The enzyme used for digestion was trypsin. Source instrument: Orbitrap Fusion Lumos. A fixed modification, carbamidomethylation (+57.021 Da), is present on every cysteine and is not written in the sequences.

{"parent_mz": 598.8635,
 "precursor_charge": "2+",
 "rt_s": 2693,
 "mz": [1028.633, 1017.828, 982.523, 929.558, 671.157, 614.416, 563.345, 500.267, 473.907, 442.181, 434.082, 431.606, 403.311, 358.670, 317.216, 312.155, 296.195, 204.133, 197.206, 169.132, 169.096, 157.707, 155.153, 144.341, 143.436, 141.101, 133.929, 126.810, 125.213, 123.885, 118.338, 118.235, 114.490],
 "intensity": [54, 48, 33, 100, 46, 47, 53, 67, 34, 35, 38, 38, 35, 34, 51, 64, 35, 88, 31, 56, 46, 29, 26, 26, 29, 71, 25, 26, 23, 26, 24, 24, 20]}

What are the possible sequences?
APVDSLLAIIGK
Estimated probability: 99%
Could also be: none in contention

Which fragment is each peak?
204.13 y2; 317.22 y3; 614.42 y6; 929.56 y9; 1028.63 y10; 563.35 y11^2+; 169.10 b2; 141.10 a2; 312.16 internal PVD